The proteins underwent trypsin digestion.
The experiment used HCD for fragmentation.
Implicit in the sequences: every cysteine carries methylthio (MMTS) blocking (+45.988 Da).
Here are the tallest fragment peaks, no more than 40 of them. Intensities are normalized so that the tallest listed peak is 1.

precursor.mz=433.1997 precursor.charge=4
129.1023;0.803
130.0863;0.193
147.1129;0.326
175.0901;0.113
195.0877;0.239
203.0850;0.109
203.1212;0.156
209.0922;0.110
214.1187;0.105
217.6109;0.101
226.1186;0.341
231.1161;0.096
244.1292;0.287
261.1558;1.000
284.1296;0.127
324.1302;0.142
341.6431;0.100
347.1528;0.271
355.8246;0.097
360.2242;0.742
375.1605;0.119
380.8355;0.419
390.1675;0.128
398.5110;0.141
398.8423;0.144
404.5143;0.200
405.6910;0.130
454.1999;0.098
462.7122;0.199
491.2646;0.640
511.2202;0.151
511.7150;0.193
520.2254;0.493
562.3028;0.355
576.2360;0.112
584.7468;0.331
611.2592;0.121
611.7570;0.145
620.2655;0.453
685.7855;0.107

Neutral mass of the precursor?
First m/z − 1.00728, then × 4: 1728.770 Da.

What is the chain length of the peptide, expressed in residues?
Residues: 15.

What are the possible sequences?
HGEKDDKNDEAMVNK
Certainty: near certain
Other possibilities: -

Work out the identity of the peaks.
147.1129 -> y1, 261.1558 -> y2, 360.2242 -> y3, 491.2646 -> y4, 562.3028 -> y5, 195.0877 -> b2, 324.1302 -> b3, 284.1296 -> b5++, 341.6431 -> b6++, 405.6910 -> b7++, 462.7122 -> b8++, 520.2254 -> b9++, 347.1528 -> b9+++, 584.7468 -> b10++, 390.1675 -> b10+++, 620.2655 -> b11++, 685.7855 -> b12++, 129.1023 -> y1-H2O, 130.0863 -> y1-NH3, 244.1292 -> y2-NH3, 217.6109 -> b4-H2O++, 454.1999 -> b8-NH3++, 511.2202 -> b9-H2O++, 511.7150 -> b9-NH3++, 576.2360 -> b10-NH3++, 611.2592 -> b11-H2O++, 611.7570 -> b11-NH3++, 175.0901 -> int(AM-CO), 203.0850 -> int(AM), 203.1212 -> int(MV-CO), 214.1187 -> int(VN), 231.1161 -> int(MV)

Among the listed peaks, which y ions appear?
y1, y2, y3, y4 and y5.

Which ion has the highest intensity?
It is y2 at m/z 261.1558: the last 2 residues (NK), charge 1+.

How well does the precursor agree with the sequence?
Theory gives m/z 433.2007; the error is then -2.3 ppm.

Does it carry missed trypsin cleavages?
2, on the C-terminal side of K4 and K7.